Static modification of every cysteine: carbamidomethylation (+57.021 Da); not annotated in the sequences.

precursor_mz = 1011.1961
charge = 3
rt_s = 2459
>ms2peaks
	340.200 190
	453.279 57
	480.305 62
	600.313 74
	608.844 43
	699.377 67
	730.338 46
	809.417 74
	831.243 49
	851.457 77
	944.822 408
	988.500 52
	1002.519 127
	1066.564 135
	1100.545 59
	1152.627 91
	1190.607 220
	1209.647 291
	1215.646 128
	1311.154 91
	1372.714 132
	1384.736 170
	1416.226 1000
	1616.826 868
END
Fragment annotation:
- y7, 851.457
- y10 +STL, 1152.627
- y11 +G, 1209.647
- y12 +Y, 1372.714
- y14 +PF, 1616.826
- y23^2, 1311.154
- y25^2 +PL, 1416.226
- b13-H2O^2, 699.377
- PLEIM(ox) internal, 600.313
Ranking: {"TVPLEIM(ox)VTGEKTPFYGSTLEELGLYK": 0.90}
Modifications: oxidation on M7
Calculated mass: 3030.5511 Da
Precursor error: +5.1 ppm
Matched intensity: 60%
Bond coverage: 7 of 26
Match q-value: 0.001
Observed mass: 3030.566 Da
Order taken from the database: T1-V2, P3-L4, E5-T13, P14-F15, S18-L20, E21-K27

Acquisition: Sample species: Arabidopsis thaliana. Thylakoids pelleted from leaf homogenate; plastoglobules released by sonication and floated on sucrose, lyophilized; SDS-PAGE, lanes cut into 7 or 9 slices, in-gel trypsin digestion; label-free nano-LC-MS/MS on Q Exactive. Peptides were produced with trypsin as the protease. Run on Q Exactive.